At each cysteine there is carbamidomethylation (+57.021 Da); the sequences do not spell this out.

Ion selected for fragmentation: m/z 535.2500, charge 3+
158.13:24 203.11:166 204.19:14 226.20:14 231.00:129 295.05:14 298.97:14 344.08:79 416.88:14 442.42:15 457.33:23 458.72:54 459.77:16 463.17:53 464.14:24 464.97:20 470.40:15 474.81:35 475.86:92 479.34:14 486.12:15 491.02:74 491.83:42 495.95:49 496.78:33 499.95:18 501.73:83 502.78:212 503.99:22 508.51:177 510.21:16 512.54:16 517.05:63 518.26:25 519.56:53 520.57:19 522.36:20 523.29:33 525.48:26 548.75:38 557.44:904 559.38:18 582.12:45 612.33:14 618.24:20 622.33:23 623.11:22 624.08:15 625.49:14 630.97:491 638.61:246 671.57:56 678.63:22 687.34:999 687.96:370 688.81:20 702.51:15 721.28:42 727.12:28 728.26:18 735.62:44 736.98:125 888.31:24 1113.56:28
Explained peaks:
ion	m/z
a2	203.11
b2	231.00
b3	344.08
y4	457.33
a4	463.17
prec-H3PO4+++	502.78
y8++ or y9-H3PO4++	508.51
b9-H3PO4++	525.48
y9++	557.44
y10++	630.97
y11-H3PO4++	638.61
y11++	687.34
y6	721.28
y12++	736.98
y7	888.31
y9	1113.56
Leading candidate: MVLFPKS(ph)PS(ph)PVNK
How sure: near certain
Modifications: phosphorylation on S7 and phosphorylation on S9 | Calculated mass: 1602.7282 Da | Error: -0.0 ppm | Backbone bonds with an ion: 7 of 12 | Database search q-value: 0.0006 | Neutral mass: 1602.728 Da | Residues the ladder does not order: P5-K6, P8-S9, P10-K13

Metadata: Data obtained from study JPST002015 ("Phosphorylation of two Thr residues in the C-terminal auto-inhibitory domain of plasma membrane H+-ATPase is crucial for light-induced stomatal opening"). Sample source (organism): Arabidopsis thaliana. Conditions of this sample: material: guard cell protoplasts; extract: phosphopeptides (HAMMOC enrichment). Proteins were proteolysed with trypsin. Mass spectrometer used: LTQ Orbitrap. Fragment m/z values are accurate only to about 0.5.